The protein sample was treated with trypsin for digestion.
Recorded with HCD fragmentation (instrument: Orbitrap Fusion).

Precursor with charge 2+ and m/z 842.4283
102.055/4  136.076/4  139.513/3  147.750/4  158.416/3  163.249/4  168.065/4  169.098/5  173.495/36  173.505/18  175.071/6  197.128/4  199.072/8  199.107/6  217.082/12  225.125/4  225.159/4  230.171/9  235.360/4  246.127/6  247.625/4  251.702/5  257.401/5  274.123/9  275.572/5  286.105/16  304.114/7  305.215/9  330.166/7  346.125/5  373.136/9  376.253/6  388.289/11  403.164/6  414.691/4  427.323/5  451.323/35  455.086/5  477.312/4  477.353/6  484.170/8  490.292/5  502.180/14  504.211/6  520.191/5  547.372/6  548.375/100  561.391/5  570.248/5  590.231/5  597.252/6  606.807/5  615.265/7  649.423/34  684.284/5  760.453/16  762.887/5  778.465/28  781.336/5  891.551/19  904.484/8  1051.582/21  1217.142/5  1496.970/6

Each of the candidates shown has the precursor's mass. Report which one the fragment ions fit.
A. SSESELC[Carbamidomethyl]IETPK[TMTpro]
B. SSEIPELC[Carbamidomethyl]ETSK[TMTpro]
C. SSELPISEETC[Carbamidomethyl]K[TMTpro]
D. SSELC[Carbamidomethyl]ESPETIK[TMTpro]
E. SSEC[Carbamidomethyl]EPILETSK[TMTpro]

A, i.e. SSESELC[Carbamidomethyl]IETPK[TMTpro]. Matched b and y ion counts: 9 for A, 3 for B, 3 for C, 4 for D and 3 for E.

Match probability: 0.99
Peak assignments: 102.055: imm E | 175.071: b2 | 199.072: internal SE-H2O | 199.107: internal TP | 217.082: internal SE | 246.127: internal LC[Carbamidomethyl]-CO | 274.123: internal LC[Carbamidomethyl] | 286.105: b3-H2O | 304.114: b3 | 305.215: cleaved tag | 330.166: internal SEL | 346.125: internal ESE | 373.136: b4-H2O | 403.164: internal ELC[Carbamidomethyl] | 451.323: y1 | 502.180: b5-H2O | 504.211: internal C[Carbamidomethyl]IET | 520.191: b5 | 548.375: y2 | 615.265: b6-H2O | 649.423: y3 | 760.453: y4-H2O | 778.465: y4 | 891.551: y5 | 1051.582: y6